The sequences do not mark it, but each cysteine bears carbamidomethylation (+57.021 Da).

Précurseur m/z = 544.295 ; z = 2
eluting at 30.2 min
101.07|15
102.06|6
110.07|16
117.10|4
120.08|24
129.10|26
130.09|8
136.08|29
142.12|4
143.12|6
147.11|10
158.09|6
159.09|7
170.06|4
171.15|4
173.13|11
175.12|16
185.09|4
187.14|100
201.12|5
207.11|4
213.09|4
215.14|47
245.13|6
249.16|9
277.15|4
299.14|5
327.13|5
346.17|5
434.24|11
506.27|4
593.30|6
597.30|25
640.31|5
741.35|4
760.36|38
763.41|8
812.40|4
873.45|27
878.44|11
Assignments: 175.12 [y1], 434.24 [y4], 597.30 [y5], 760.36 [y6], 873.45 [y7], 215.14 [b2], 158.09 [y1-NH3], 245.13 [y2-NH3], 346.17 [y3-NH3], 187.14 [a2], 249.16 [IY-CO internal], 277.15 [IY internal], 299.14 [YY-CO internal], 327.13 [YY internal], 136.08 [Imm-Y]
Best match: TLIYYATSR
Confidence: 0.99
PTMs: none | Molecular formula: C50H78N12O15 | Explained intensity: 62% | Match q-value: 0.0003 | Source protein: Immmunoglobulin lambda light chain variable region (IGL, A0A0A1E944) | Location: 67-75 | Observed mass: 1086.575 Da | Stretches of unproven order: T1-L2, A6-S8

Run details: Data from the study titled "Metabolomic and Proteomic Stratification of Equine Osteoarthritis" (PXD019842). The sample comes from Equus caballus. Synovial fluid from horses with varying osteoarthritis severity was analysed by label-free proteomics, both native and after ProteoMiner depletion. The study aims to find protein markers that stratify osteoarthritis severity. Sample conditions: material: synovial fluid; extract: native (no depletion). Protease for the digest: trypsin. Mass spectrometer used: Q Exactive.